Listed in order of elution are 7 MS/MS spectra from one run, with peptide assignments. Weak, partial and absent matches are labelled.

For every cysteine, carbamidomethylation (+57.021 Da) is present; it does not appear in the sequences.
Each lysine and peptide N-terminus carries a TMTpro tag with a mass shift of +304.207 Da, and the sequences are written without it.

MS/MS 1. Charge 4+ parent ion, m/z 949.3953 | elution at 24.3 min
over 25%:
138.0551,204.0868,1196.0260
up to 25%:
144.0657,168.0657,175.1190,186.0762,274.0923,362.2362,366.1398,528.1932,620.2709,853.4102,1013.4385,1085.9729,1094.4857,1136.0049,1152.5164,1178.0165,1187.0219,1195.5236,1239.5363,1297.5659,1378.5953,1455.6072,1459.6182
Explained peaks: 138.0551 HexNAc fragment; 144.0657 HexNAc fragment; 168.0657 HexNAc-2H2O; 175.1190 y1; 186.0762 HexNAc-H2O; 204.0868 HexNAc; 362.2362 b1; 366.1398 HexHexNAc; 528.1932 Hex2HexNAc; 620.2709 y10++; 853.4102 y7; 1013.4385 y8; 1094.4857 Y0++; 1196.0260 Y1++; 1239.5363 y10; 1297.5659 Y2++; 1378.5953 Y3++; 1455.6072 y12; 1459.6182 Y4++
Sequence: GPNCSEPECPGNCHLR with an N-glycan of about 1607 Da, composition not settled
Match confidence: 0.90

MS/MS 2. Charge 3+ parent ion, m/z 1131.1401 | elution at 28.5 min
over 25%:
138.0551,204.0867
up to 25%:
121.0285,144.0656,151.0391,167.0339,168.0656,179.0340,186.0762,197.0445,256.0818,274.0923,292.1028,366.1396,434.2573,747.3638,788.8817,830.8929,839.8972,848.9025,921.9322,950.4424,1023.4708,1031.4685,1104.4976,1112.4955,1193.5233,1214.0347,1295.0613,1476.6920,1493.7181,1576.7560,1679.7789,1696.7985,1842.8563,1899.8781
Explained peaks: nothing assigned
Sequence: unassigned

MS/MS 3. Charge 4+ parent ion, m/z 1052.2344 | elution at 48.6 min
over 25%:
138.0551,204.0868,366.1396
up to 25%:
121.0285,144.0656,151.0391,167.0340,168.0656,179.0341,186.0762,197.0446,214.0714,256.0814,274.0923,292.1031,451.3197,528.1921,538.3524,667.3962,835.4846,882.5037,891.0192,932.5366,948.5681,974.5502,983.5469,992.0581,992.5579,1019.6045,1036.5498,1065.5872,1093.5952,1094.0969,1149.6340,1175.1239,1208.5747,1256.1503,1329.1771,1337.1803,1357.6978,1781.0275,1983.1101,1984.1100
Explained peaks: 138.0551 HexNAc fragment; 144.0656 HexNAc fragment; 168.0656 HexNAc-2H2O; 186.0762 HexNAc-H2O; 204.0868 HexNAc; 274.0923 NeuAc-H2O; 292.1031 NeuAc; 366.1396 HexHexNAc; 451.3197 y1; 528.1921 Hex2HexNAc; 538.3524 y2; 667.3962 y3; 835.4846 y5; 891.0192 Y0++; 948.5681 y6; 992.5579 Y1++; 1019.6045 y7; 1065.5872 Y1+Fuc++; 1094.0969 Y2++; 1175.1239 Y3++; 1256.1503 Y4++; 1337.1803 Y5++; 1781.0275 Y0; 1984.1100 Y1
Sequence: N[Glycan:HexNAc5Hex6Fuc1NeuAc1]ETLALPAESK
Match confidence: 0.90
Calculated mass: 4204.8899 Da
Bond coverage: 6 of 10
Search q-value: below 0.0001
Residues the ladder does not order: N1-L4, P7-A8

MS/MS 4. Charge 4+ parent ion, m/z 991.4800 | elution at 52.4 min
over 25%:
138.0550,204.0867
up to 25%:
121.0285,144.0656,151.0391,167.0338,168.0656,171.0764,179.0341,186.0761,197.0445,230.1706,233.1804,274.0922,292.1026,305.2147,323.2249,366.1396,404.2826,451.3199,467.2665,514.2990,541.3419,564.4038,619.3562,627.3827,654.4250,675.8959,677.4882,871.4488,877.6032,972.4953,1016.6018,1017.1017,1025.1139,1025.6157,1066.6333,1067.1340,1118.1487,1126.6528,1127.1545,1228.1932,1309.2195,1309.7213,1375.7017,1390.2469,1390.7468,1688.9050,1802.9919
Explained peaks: 138.0550 HexNAc fragment; 144.0656 HexNAc fragment; 168.0656 HexNAc-2H2O; 186.0761 HexNAc-H2O; 204.0867 HexNAc; 274.0922 NeuAc-H2O; 292.1026 NeuAc; 305.2147 tag ion; 366.1396 HexHexNAc; 404.2826 b1; 451.3199 y1; 541.3419 b2; 564.4038 y2; 654.4250 b3; 677.4882 y3; 877.6032 y5; 1025.1139 Y0++; 1025.6157 Y0++ isotope; 1126.6528 Y1++; 1127.1545 Y1++ isotope; 1228.1932 Y2++; 1309.2195 Y3++; 1309.7213 Y3++ isotope; 1390.2469 Y4++; 1390.7468 Y4++ isotope
Sequence: VHIN[Glycan:HexNAc4Hex5NeuAc1]TTSDSILLK
Match confidence: 0.90
Calculated mass: 3961.8897 Da
Bond coverage: 7 of 12
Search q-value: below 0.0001
Residues the ladder does not order: N4-D8, S9-I10

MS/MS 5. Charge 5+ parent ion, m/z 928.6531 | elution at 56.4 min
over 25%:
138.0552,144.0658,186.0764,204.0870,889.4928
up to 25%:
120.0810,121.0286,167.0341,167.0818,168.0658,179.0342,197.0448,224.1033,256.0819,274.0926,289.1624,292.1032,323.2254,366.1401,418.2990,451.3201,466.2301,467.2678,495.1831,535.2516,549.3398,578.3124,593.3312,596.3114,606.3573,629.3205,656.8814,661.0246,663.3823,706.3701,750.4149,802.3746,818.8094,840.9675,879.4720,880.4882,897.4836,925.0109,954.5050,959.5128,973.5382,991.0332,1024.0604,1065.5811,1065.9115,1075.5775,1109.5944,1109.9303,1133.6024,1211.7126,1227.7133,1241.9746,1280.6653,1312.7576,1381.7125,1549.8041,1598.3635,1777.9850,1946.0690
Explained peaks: 120.0810 imm F; 138.0552 HexNAc fragment; 144.0658 HexNAc fragment; 168.0658 HexNAc-2H2O; 186.0764 HexNAc-H2O; 204.0870 HexNAc; 274.0926 NeuAc-H2O; 292.1032 NeuAc; 366.1401 HexHexNAc; 418.2990 b1; 451.3201 y1; 466.2301 internal PPGVD; 549.3398 b2; 593.3312 y14+++; 606.3573 y8++; 656.8814 y9++; 663.3823 b3; 750.4149 b4; 840.9675 y13++; 879.4720 b5-H2O; 880.4882 y14-H2O++; 889.4928 y14++; 897.4836 b5; 925.0109 y15++; 954.5050 b6; 973.5382 y16++; 1024.0604 y17++; 1109.5944 Y0+++; 1109.9303 Y0+++ isotope; 1211.7126 y8; 1280.6653 b10; 1312.7576 y9; 1381.7125 b11; 1549.8041 b13; 1777.9850 y14; 1946.0690 y16
Sequence: IMNSFGPSAATPAPPGVDTPPPSRPEK, carrying O-linked sugar of composition HexNAc2Hex2NeuAc2 (+1312.455 Da) at an undetermined site
Match confidence: 0.90

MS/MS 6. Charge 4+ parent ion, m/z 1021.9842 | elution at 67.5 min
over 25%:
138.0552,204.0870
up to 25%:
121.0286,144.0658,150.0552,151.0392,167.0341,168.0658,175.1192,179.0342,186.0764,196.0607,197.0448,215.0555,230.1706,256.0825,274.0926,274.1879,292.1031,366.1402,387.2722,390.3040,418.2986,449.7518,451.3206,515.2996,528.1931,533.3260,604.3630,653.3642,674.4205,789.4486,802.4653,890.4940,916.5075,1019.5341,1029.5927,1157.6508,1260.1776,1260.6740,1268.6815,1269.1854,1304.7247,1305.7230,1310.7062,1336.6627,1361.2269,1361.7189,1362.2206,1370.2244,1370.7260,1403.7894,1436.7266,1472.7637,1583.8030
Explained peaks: 138.0552 HexNAc fragment; 144.0658 HexNAc fragment; 168.0658 HexNAc-2H2O; 175.1192 y1; 186.0764 HexNAc-H2O; 204.0870 HexNAc; 274.0926 NeuAc-H2O; 274.1879 y2; 292.1031 NeuAc; 366.1402 HexHexNAc; 387.2722 y3; 390.3040 a1; 418.2986 b1; 528.1931 Hex2HexNAc; 533.3260 b2; 604.3630 b3; 674.4205 y6; 789.4486 y7; 802.4653 b5; 890.4940 y8; 916.5075 b6; 1019.5341 y9; 1029.5927 b7; 1157.6508 b8; 1268.6815 Y0++; 1304.7247 b9; 1305.7230 b9 isotope; 1361.7189 y12-H2O; 1370.2244 Y1++; 1403.7894 b10
Sequence: LDAPTNLQFVN[Glycan:HexNAc3Hex4NeuAc1]ETDSTVLVR
Match confidence: 0.90
Calculated mass: 4083.8954 Da
Bond coverage: 16 of 19
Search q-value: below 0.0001
Residues the ladder does not order: P4-T5, S15-V17

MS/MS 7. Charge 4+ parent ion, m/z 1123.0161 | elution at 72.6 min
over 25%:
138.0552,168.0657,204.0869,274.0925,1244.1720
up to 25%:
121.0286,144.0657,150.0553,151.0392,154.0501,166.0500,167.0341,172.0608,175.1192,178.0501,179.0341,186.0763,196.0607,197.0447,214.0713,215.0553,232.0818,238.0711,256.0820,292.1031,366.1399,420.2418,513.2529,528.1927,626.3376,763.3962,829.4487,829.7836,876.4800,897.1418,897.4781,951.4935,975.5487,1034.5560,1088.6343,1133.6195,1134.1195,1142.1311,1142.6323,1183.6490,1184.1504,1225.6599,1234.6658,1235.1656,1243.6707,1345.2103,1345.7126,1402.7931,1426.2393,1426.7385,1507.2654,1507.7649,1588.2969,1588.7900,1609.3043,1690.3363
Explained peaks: nothing assigned
Sequence: not identified

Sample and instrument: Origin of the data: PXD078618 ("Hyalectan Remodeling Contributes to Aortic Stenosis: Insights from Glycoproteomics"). The origin of the sample is Homo sapiens. Conditions of this sample: material: aortic valve leaflet; extract: guanidine HCl extract, glycopeptide enriched (HILIC-Z); multiplexed groups: control valve, noncalcified and calcified regions of diseased valve, pooled reference. Protease used: trypsin. Mass spectrometer Orbitrap Ascend, fragmentation HCD.